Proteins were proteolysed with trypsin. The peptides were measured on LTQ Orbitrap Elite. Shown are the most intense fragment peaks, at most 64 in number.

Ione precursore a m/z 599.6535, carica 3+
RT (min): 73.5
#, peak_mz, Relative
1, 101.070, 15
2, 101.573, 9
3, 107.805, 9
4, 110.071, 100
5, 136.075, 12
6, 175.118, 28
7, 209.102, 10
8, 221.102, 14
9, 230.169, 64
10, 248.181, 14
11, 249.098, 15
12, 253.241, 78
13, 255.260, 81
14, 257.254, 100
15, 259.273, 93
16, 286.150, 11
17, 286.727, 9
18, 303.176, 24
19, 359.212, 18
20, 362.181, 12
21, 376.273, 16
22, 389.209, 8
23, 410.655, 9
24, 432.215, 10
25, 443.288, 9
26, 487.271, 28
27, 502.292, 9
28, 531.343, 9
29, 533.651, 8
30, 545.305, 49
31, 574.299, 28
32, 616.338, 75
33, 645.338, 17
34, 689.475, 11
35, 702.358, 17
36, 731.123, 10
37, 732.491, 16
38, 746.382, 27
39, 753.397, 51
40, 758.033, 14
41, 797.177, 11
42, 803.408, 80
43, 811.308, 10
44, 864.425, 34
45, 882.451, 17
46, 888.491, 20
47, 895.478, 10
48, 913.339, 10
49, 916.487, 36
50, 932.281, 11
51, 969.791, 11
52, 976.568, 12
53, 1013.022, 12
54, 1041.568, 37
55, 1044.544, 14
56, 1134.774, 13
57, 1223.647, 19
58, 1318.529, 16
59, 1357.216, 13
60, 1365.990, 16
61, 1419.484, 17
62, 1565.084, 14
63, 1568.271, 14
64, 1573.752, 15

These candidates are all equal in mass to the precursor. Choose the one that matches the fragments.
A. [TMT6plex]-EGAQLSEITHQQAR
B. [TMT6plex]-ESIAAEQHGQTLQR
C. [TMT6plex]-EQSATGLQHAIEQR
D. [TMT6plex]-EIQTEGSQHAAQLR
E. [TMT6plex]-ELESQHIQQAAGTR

C ([TMT6plex]-EQSATGLQHAIEQR). Matching the b and y ions to the spectrum gives 3 for A, 3 for B, 15 for C, 2 for D and 2 for E.

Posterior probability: 0.99
Marked peaks: {"110.07": "immonium H", "803.41": "b6+", "616.34": "y5+", "230.17": "cleaved tag", "753.40": "y6+", "545.31": "y4+", "916.49": "b7+", "864.43": "y7-NH3+", "574.30": "b3+", "487.27": "b2+", "175.12": "y1+", "746.38": "b5+", "303.18": "y2+", "888.49": "a7+", "1223.65": "y11+", "359.21": "b1+", "645.34": "b4+", "101.07": "immonium Q", "1044.54": "b8+", "286.15": "y2-NH3+", "209.10": "int. HA", "432.22": "y3+"}